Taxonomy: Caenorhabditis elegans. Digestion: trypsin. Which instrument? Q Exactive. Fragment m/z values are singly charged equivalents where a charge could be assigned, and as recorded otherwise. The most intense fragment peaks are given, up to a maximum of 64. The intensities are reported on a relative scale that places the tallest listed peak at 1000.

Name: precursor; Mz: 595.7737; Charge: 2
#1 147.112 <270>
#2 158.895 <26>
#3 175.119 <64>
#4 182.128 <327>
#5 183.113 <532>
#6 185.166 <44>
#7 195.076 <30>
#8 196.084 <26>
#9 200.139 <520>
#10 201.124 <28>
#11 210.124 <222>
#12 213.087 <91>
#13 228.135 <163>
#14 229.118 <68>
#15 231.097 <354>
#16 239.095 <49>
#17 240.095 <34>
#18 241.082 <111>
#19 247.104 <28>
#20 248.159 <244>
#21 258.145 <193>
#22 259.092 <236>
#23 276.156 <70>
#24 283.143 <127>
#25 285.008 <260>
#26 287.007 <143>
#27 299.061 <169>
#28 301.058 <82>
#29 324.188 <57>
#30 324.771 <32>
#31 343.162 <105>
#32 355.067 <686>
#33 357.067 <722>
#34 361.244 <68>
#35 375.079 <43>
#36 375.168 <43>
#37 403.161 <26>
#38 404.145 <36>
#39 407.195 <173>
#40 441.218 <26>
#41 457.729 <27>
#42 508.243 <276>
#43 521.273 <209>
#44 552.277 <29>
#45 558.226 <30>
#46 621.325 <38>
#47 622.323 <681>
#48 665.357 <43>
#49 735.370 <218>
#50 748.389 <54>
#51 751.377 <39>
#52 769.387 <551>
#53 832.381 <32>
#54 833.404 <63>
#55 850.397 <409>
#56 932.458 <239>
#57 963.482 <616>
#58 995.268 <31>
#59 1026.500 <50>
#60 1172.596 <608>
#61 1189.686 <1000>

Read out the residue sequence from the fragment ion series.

The precursor's neutral mass is 1189.533 Da, given m/z 595.7737 and charge 2+.

Here is the y series, read from the C-terminus and starting from water plus a proton (19.018):
y1 147.112: +128.094 = K
y2 248.159: +101.047 = T
y3 361.244: +113.085 = L/I
y4 521.273: +160.029 = C(+57.02)
y5 622.323: +101.050 = T
y6 769.387: +147.064 = F
y7 932.458: +163.071 = Y
Intact peptide (MH+) less the final y ion: 258.08 = possibly E + E

That gives [258.08]YFTC(+57.02)LTK; these steps do not settle the rest. Leu and Ile weigh the same, so both are written L.

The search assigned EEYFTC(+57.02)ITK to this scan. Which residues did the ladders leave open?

258.08 Da is EE, whose residues add up to 258.085.
Its calculated mass is 1189.533 Da, and the precursor gives 1189.533.

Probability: 0.99
Peak assignments:
y1: 147.112
a2: 231.097
b2-H2O: 241.082
y2: 248.159
b2: 259.092
y3: 361.244
internal TC(+57.02)I: 375.168
b3-H2O: 404.145
y7-H2O^2+: 457.729
y4: 521.273
y5: 622.323
y6-H2O: 751.377
y6: 769.387
y7: 932.458